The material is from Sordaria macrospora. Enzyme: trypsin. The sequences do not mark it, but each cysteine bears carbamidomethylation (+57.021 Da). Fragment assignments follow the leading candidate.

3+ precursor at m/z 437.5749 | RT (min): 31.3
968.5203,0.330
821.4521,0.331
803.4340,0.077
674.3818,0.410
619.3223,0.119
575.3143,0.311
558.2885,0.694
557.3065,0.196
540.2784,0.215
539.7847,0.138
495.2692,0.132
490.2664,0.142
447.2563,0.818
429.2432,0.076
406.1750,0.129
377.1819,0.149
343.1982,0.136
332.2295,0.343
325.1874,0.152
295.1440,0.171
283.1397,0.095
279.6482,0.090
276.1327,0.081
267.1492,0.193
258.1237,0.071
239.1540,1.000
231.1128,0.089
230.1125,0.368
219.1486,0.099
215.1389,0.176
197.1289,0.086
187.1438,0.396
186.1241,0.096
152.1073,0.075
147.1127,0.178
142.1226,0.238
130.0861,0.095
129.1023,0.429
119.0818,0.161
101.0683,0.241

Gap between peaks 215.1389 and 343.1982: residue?
They sit 128.0593 apart, and that matches glutamine (Q) (residue mass 128.0586).

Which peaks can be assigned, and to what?
y1 = 147.1127 | y3 = 332.2295 | y4 = 447.2563 | y5 = 575.3143 | y6 = 674.3818 | y7 = 821.4521 | y8 = 968.5203 | b2 = 215.1389 | b3 = 343.1982 | b4 = 490.2664 | y1-18 = 129.1023 | y1-17 = 130.0861 | y4-18 = 429.2432 | y5-17 = 558.2885 | y5-17(2+) = 279.6482 | y9-17(2+) = 540.2784 | b2-18 = 197.1289 | b3-18 = 325.1874 | b5-18 = 619.3223 | a2 = 187.1438 | int(GK) = 186.1241 | int(TQ) = 230.1125 | int(FF-28) = 267.1492 | int(QF) = 276.1327 | int(FF) = 295.1440 | int(TQF) = 377.1819

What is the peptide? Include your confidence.
1) LTQFFVQN[Deamidated]GKK: confident